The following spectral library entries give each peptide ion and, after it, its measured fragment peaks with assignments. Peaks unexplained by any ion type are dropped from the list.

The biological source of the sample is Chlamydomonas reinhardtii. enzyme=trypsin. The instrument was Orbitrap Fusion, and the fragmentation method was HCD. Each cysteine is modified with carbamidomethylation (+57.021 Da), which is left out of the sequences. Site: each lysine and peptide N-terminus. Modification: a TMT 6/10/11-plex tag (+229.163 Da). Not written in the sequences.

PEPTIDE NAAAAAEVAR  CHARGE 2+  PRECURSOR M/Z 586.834
158.093 13 y1-NH3
175.120 51 y1
229.129 14 y2-NH3
230.170 89 cleaved tag
246.157 9 y2
328.200 7 y3-NH3
344.213 24 b1
345.225 25 y3
387.257 8 a2
415.251 19 b2
486.289 24 b3
545.307 8 y5
557.325 31 b4
577.832 17 precursor-H2O 2+
616.343 12 y6
628.362 40 b5
687.384 31 y7
699.398 49 b6
758.417 26 y8
828.444 100 b7
927.512 26 b8
998.543 19 b9
P(correct): 99%

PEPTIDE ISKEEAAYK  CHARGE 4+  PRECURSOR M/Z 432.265
102.054 6 imm(E)
136.076 40 imm(Y)
230.170 44 cleaved tag
270.173 9 y2 2+
315.259 5 a1
343.253 7 b1
376.276 95 y1
394.272 26 b3 2+
458.799 33 b4 2+
523.319 100 b5 2+
539.339 56 y2
558.839 52 b6 2+
594.358 18 b7 2+
610.377 15 y3
P(correct): 99%